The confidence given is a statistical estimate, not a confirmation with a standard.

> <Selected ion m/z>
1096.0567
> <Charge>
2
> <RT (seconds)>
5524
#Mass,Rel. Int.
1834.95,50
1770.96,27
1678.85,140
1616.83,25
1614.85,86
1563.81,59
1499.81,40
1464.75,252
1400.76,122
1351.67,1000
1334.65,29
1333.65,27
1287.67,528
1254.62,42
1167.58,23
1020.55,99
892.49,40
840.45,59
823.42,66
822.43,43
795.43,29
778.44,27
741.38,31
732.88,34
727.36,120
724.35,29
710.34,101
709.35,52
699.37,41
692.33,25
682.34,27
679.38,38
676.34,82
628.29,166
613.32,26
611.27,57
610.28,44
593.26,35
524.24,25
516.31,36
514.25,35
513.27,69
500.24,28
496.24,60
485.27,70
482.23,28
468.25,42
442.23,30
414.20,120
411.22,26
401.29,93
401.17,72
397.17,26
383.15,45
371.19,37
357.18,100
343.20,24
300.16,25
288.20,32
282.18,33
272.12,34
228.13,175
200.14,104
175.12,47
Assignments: {"175.12": "y1", "200.14": "a2", "228.13": "b2", "272.12": "internal GVD", "288.20": "y2", "300.16": "internal LEG", "357.18": "b3", "371.19": "internal GVDV", "397.17": "b4-NH3", "401.17": "internal EGVD", "401.29": "y3", "414.20": "b4", "485.27": "a5", "496.24": "b5-NH3", "513.27": "b5", "516.31": "y4", "610.28": "b6-H2O", "611.27": "b6-NH3", "628.29": "b6", "676.34": "y12++", "679.38": "y5", "699.37": "a7", "709.35": "b7-H2O", "710.34": "b7-NH3", "727.36": "b7", "732.88": "y13++", "778.44": "y6", "822.43": "b8-H2O", "823.42": "b8-NH3", "840.45": "b8", "892.49": "y7", "1020.55": "y9", "1167.58": "y10", "1254.62": "y11", "1287.67": "y12-CH4SO", "1333.65": "y12-H2O", "1334.65": "y12-NH3", "1351.67": "y12", "1400.76": "y13-CH4SO", "1464.75": "y13", "1563.81": "y14", "1614.85": "y15-CH4SO", "1678.85": "y15", "1834.95": "y17"}
Call: NLEGVDVLPSM[+15.9949]GANVYDILR (firm, 99%)
Mods: oxidation on M11
Chemical formula: C95H155N25O32S
Precursor mass error: -0.1 ppm
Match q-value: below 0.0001
Source protein: Large ribosomal subunit protein uL4 (rplD, A1B028)
Residues: 168-187
Taxon: Paracoccus denitrificans
Stretches of unproven order: N1-L2, G12-A13

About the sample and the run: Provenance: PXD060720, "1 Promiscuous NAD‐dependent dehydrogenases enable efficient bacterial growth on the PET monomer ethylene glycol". The specimen is from Paracoccus denitrificans SD1. Experimental condition: material: cells. Peptides were generated by digestion with trypsin. The instrument was Orbitrap Exploris 480, and the fragmentation method was HCD.